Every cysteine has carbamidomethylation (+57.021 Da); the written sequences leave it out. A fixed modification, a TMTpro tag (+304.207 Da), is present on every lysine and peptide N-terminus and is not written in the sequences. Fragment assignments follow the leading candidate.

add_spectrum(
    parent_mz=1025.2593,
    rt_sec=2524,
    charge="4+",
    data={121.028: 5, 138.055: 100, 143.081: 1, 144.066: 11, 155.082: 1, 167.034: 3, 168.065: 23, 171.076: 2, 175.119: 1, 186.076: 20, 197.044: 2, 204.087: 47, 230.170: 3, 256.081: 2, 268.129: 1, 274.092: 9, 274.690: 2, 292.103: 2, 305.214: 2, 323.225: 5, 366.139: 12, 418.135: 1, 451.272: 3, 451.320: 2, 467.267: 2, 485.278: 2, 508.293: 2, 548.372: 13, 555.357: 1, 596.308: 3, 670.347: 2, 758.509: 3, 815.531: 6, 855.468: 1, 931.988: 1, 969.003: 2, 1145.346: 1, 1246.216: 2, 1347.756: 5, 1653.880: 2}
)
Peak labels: ox HexNAc fragment = 138.055, ox HexNAc = 204.087, ox HexNAc-2H2O = 168.065, ox HexNAc-H2O = 186.076, y2 = 548.372, ox HexHexNAc = 366.139, ox HexNAc fragment = 144.066, y5 = 815.531, Y1^2 = 1347.756, b5-18^2 = 451.272, y4 = 758.509, y1 = 451.320, whole tag = 305.214, Y0^2 = 1246.216, b6-18^2 = 508.293, y2^2 = 274.690, b2 = 555.357, internal-GP = 155.082
Suggested sequence: LHINHNNLTESVGPLPK plus an N-glycan near 1607 Da; its composition is open (90%)

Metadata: Sample source (organism): Homo sapiens. Sample conditions: material: aortic valve leaflet; extract: guanidine HCl extract, glycopeptide enriched (HILIC-Z); multiplexed groups: control valve, noncalcified and calcified regions of diseased valve, pooled reference. Protease: trypsin. The mass spectrometer used was Orbitrap Ascend, with HCD as the fragmentation method.